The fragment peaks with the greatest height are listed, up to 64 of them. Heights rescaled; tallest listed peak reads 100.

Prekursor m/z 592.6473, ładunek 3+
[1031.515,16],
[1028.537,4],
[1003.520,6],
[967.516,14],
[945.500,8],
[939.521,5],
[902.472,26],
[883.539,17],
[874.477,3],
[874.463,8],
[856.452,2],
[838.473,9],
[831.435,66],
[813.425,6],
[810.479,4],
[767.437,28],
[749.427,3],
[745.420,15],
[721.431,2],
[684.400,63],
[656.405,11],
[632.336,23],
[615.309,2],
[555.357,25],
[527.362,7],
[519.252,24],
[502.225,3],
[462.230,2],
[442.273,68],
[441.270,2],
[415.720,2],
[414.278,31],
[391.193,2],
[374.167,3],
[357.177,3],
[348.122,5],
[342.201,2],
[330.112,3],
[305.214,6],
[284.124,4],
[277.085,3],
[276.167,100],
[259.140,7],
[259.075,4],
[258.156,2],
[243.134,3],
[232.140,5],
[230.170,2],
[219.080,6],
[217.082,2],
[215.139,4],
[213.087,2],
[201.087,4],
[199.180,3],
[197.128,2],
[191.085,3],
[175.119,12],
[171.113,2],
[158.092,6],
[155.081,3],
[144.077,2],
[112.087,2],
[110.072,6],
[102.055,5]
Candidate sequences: {"[TMTpro]-HLEM[Oxidation]AEILGADTR": 0.99}
Elemental formula: C69[13C]7H127N19[15N]2O25S
Calculated monoisotopic mass: 1774.9208 Da
Precursor error: -0.4 ppm
Intensity explained: 92%
Bond coverage: 12 of 12
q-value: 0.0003
Protein match: Hydroxyacid-oxoacid transhydrogenase, mitochondrial (ADHFE1, Q8IWW8)
Location: 380-392
Neutral mass: 1774.920 Da
Fragment assignments:
mz,ion
102.06,immonium E
110.07,immonium H
112.09,immonium R-NH3
158.09,y1-NH3
171.11,LG internal
175.12,y1
191.09,M[Oxidation]A-CO internal
201.09,AE internal
215.14,LE-CO internal
217.08,DT internal
219.08,M[Oxidation]A internal
243.13,LE internal
258.16,y2-H2O
259.08,EM[Oxidation]-H2O internal
259.14,y2-NH3
276.17,y2
277.09,EM[Oxidation] internal
305.21,whole tag
330.11,EM[Oxidation]A-H2O internal
348.12,EM[Oxidation]A internal
357.18,LGAD internal
374.17,y3-NH3
391.19,y3
414.28,a1
442.27,b1
462.23,y4
502.23,y5-NH3
519.25,y5
527.36,a2
555.36,b2
615.31,y6-NH3
632.34,y6
656.41,a3
684.40,b3
745.42,y7
767.44,b4-CH4SO
813.43,b4-H2O
831.44,b4
838.47,b5-CH4SO
856.45,y8-H2O
874.46,y8
874.48,a5
902.47,b5
945.50,y9
967.52,b6-CH4SO
1003.52,a6
1028.54,y10-CH4SO
1031.52,b6

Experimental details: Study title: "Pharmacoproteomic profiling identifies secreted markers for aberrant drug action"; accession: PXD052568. Taxon: Homo sapiens. Peptides were generated by digestion with trypsin.